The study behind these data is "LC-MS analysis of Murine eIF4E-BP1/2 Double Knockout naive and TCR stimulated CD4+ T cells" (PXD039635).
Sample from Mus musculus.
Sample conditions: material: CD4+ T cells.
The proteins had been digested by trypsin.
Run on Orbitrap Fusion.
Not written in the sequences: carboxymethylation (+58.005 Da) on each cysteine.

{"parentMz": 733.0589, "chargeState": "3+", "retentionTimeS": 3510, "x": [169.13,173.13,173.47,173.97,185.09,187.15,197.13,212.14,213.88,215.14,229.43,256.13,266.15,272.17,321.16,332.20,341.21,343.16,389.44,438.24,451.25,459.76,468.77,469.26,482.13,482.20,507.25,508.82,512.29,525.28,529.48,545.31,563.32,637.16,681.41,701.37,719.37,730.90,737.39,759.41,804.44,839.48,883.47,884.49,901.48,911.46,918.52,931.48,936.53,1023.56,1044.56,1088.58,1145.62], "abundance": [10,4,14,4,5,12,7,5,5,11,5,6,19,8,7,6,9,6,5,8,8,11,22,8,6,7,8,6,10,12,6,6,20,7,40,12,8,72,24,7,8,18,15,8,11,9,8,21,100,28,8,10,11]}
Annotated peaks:
m/z 272.17: y2
m/z 681.41: y6
m/z 341.21: y6²⁺
m/z 839.48: y8
m/z 936.53: y9
m/z 468.77: y9²⁺
m/z 1023.56: y10
m/z 512.29: y10²⁺
m/z 730.90: y15²⁺
m/z 737.39: b8
m/z 931.48: b10
m/z 918.52: y9-H2O
m/z 459.76: y9-H2O²⁺
m/z 719.37: b8-H2O
m/z 185.09: SP internal
m/z 256.13: APS internal
m/z 266.15: PPA internal
m/z 438.24: PPGSV internal
m/z 525.28: PPGSVS internal
m/z 563.32: PPAPSL internal
Best match: SSPPAPSLPPGSVSPGTPQALPR
Chance of being right: 0.90
Alternative assignments: n/a
PTMs: none; Elemental formula: C97H157N27O31; Share of listed intensity explained: 63%; Protein: SH3 domain-binding protein 1 (Sh3bp1, P55194); Protein positions: 576-598; Species: Mus musculus; Neutral mass: 2196.155 Da; Stretches of unproven order: S1-L8, G11-V13, G16-T17, P18-L21, P22-R23